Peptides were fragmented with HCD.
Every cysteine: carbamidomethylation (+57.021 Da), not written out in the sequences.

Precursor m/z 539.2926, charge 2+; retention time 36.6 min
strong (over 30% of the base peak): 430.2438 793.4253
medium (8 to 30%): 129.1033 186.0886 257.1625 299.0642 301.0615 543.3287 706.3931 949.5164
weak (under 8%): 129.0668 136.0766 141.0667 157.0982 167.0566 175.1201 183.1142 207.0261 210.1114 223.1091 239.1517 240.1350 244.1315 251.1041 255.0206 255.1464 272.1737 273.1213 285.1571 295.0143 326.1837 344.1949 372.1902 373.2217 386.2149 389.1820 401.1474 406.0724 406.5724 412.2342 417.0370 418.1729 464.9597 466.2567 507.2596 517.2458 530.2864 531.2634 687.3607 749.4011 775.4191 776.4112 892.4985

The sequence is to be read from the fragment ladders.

With m/z 539.2926 and charge 2+, the precursor has a neutral mass of 1076.571 Da.

Beginning at water plus a proton (19.018), read the y ions from the C-terminus:
y1 175.1201: +156.1023 = R
y2 272.1737: +97.0536 = P
y3 373.2217: +101.0480 = T
y4 430.2438: +57.0221 = G
y5 543.3287: +113.0849 = L/I
y6 706.3931: +163.0644 = Y
y7 793.4253: +87.0322 = S
y8 892.4985: +99.0732 = V
y9 949.5164: +57.0179 = G
From the last y ion to the whole peptide (MH+): 128.06 = a gap that could be Q, or A + G

b series (read from the N-terminus; start 1.007, a proton):
b 129.0668: +128.0595 = a gap that could be Q, or A + G
b 186.0886: +57.0218 = G
b 285.1571: +99.0685 = V
b 372.1902: +87.0331 = S

Partial sequence: [128.0595 Da]GVSYLGTPR. L stands for leucine or isoleucine, which have the same mass.

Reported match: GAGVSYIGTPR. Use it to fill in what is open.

Gap 128.0595 -> GA (128.059)
The peptide's calculated mass is 1076.561 Da.

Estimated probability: 0.99
Peak assignments: {"129.0668": "b2", "129.1033": "int GV-CO", "136.0766": "immonium Y", "157.0982": "int GV", "175.1201": "y1", "186.0886": "b3", "223.1091": "int SY-CO", "244.1315": "int GVS", "251.1041": "int SY", "255.1464": "y2-NH3", "257.1625": "a4", "272.1737": "y2", "285.1571": "b4", "344.1949": "a5", "372.1902": "b5", "373.2217": "y3", "412.2342": "y4-H2O", "430.2438": "y4", "466.2567": "y9-H2O^2", "517.2458": "b6-H2O", "530.2864": "parent-H2O^2", "543.3287": "y5", "706.3931": "y6", "775.4191": "y7-H2O", "793.4253": "y7", "892.4985": "y8", "949.5164": "y9"}